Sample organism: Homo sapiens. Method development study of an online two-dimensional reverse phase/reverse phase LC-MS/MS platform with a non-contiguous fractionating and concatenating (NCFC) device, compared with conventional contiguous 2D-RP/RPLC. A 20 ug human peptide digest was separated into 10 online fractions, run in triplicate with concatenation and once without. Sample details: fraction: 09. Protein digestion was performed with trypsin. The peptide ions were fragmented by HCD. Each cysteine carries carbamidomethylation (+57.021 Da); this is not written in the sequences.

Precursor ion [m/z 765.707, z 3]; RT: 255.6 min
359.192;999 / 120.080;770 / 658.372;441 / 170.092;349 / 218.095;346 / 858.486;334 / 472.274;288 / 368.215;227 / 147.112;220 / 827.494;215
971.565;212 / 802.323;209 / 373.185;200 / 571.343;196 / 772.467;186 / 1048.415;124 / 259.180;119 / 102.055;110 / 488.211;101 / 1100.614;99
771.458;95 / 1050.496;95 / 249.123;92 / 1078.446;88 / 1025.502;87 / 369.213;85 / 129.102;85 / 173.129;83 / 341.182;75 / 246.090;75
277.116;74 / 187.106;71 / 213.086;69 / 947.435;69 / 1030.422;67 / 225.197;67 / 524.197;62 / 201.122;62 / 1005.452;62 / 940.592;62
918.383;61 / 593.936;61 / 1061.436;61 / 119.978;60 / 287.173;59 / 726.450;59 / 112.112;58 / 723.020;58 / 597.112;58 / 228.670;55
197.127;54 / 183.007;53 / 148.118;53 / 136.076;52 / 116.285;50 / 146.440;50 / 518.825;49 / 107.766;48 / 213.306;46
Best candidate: NMPFQDGQEFELSISVLPDK at M+1
ID confidence: fairly high
Modifications: none
Chemical formula: C102H156N24O34S
Protein match: Galectin-10 (CLC, Q05315)
Position in protein: 80-99
Protein's organism: Homo sapiens
Residues the ladder does not order: N1-M2, P3-Q8, E9-F10, P18-D19
Peaks accounted for:
359.192;999 "y3+" / 120.080;770 "imm F" / 658.372;441 "y6+" / 170.092;349 "?" / 218.095;346 "a2+" / 858.486;334 "y8+" / 472.274;288 "y4+" / 368.215;227 "?" / 147.112;220 "y1+" / 827.494;215 "?"
971.565;212 "y9+" / 802.323;209 "?" / 373.185;200 "internal PFQ" / 571.343;196 "y5+" / 772.467;186 "y7+ isotope" / 1048.415;124 "?" / 259.180;119 "?" / 102.055;110 "imm E" / 488.211;101 "internal PFQD" / 1100.614;99 "y10+"
771.458;95 "y7+" / 1050.496;95 "?" / 249.123;92 "internal EF-CO" / 1078.446;88 "?" / 1025.502;87 "?" / 369.213;85 "?" / 129.102;85 "y1-H2O+" / 173.129;83 "internal LS-CO" / 341.182;75 "y3-H2O+" / 246.090;75 "b2+"
277.116;74 "internal EF" / 187.106;71 "internal SV" / 213.086;69 "internal PD" / 947.435;69 "?" / 1030.422;67 "?" / 225.197;67 "?" / 524.197;62 "?" / 201.122;62 "internal LS" / 1005.452;62 "?" / 940.592;62 "?"
918.383;61 "b8+" / 593.936;61 "?" / 1061.436;61 "?" / 119.978;60 "?" / 287.173;59 "?" / 726.450;59 "?" / 112.112;58 "?" / 723.020;58 "?" / 597.112;58 "?" / 228.670;55 "?"
197.127;54 "?" / 183.007;53 "?" / 148.118;53 "y1+ isotope" / 136.076;52 "?" / 116.285;50 "?" / 146.440;50 "?" / 518.825;49 "?" / 107.766;48 "?" / 213.306;46 "?"